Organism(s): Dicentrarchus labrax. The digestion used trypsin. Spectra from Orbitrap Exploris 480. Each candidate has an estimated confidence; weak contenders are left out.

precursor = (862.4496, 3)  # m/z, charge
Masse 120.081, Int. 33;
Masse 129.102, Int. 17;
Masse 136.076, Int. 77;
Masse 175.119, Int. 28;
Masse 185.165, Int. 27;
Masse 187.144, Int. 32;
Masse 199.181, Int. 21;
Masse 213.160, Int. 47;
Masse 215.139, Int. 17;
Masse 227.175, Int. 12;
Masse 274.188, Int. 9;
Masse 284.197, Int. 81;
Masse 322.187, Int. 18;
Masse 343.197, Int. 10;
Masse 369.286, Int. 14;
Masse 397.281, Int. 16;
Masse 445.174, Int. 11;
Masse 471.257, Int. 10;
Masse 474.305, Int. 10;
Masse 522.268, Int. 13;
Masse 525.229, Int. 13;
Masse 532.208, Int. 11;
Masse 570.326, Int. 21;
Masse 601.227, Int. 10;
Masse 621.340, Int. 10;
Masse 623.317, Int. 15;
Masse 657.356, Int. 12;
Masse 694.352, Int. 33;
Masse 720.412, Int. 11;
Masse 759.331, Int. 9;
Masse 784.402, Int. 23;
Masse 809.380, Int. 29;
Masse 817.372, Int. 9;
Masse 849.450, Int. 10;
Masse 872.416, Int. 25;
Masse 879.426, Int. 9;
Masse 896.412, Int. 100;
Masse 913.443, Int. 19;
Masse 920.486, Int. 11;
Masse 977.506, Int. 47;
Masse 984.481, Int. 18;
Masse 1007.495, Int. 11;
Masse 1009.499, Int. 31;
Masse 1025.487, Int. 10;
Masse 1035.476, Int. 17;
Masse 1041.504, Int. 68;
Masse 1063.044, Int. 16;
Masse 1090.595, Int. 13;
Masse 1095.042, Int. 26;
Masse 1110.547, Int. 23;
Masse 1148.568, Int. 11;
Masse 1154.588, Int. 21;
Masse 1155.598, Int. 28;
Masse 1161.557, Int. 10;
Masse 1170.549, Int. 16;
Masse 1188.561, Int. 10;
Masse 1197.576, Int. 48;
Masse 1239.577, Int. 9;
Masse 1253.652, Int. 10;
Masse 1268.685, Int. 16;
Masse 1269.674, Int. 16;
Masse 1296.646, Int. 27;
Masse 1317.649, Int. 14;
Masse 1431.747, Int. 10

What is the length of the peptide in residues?
Its length is 23 residues.

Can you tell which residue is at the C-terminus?
The residue is arginine (R).

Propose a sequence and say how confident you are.
LVALPPNTDSFLYLGAEYM(ox)SIVR, almost certain

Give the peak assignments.
* 896.412 = y7-17
* 284.197 = b3
* 136.076 = imm Y
* 1041.504 = y9
* 213.160 = b2
* 977.506 = y9-64
* 120.081 = imm F
* 175.119 = y1
* 1155.598 = b11
* 185.165 = a2
* 1095.042 = y19^2+
* 784.402 = y6
* 1154.588 = y10
* 913.443 = y7
* 984.481 = y8
* 1268.685 = b12
* 397.281 = b4
* 1317.649 = y11
* 369.286 = a4
* 525.229 = internal PPNTD
* 1090.595 = y10-64
* 920.486 = y8-64
* 849.450 = y7-64
* 1431.747 = b13
* 1253.652 = y11-64
* 474.305 = y4
* 621.340 = y5
* 274.188 = y2
Looks chimeric with: TLQGAVSPMTDSVVSTISDATAEFR/3 at m/z 861.76, with b2 215.139, y2 322.187, b3 343.197, b5 471.257, y4 522.268, b6 570.326, y5 623.317, b7 657.356, y6 694.352, y7 809.380, y9 1009.499, y10 1110.547, b12 1188.561, y11 1197.576, y12 1296.646